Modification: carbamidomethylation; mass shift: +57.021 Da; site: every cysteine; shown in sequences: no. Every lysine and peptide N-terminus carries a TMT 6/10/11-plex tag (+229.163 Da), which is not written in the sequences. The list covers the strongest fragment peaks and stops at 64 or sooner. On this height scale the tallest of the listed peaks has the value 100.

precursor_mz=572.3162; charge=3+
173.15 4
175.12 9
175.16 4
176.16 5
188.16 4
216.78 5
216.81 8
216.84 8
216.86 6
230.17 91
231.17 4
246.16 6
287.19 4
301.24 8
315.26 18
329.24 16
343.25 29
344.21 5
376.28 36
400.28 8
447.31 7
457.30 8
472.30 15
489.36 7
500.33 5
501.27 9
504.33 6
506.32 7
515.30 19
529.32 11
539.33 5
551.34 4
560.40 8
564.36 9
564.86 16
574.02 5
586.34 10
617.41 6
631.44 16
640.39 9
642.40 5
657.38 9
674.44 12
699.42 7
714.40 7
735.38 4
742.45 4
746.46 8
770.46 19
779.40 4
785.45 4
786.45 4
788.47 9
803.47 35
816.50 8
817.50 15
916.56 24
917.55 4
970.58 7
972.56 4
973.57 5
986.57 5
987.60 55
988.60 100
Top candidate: QVAADLLDREEAR [90%]
Modified residues: only the fixed ones; Theoretical neutral mass: 1713.9213 Da; Precursor error: +3.2 ppm; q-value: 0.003; Residues whose order the peaks leave open: Q1-V2, A3-D5, L6-E11
Matched peaks:
173.15 4 unassigned
175.12 9 y1
175.16 4 unassigned
176.16 5 unassigned
188.16 4 unassigned
216.78 5 unassigned
216.81 8 unassigned
216.84 8 unassigned
216.86 6 unassigned
230.17 91 intact tag
231.17 4 unassigned
246.16 6 y2
287.19 4 unassigned
301.24 8 unassigned
315.26 18 unassigned
329.24 16 unassigned
343.25 29 unassigned
344.21 5 unassigned
376.28 36 unassigned
400.28 8 unassigned
447.31 7 unassigned
457.30 8 b2
472.30 15 unassigned
489.36 7 unassigned
500.33 5 a3
501.27 9 y8(2+)
504.33 6 unassigned
506.32 7 unassigned
515.30 19 unassigned
529.32 11 unassigned
539.33 5 unassigned
551.34 4 unassigned
560.40 8 unassigned
564.36 9 unassigned
564.86 16 unassigned
574.02 5 unassigned
586.34 10 unassigned
617.41 6 unassigned
631.44 16 unassigned
640.39 9 unassigned
642.40 5 unassigned
657.38 9 unassigned
674.44 12 unassigned
699.42 7 unassigned
714.40 7 b5
735.38 4 b11(2+)
742.45 4 unassigned
746.46 8 unassigned
770.46 19 unassigned
779.40 4 unassigned
785.45 4 unassigned
786.45 4 unassigned
788.47 9 unassigned
803.47 35 unassigned
816.50 8 unassigned
817.50 15 unassigned
916.56 24 unassigned
917.55 4 unassigned
970.58 7 unassigned
972.56 4 unassigned
973.57 5 unassigned
986.57 5 unassigned
987.60 55 unassigned
988.60 100 unassigned

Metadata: In terms of species, the sample is from Rattus norvegicus. Sample details: material: adenohypophysis; multiplexed conditions: negative control and GnRH (gonadorelin) treated. Protein digestion was performed with trypsin. Precursors were fragmented using HCD; instrument: Q Exactive HF.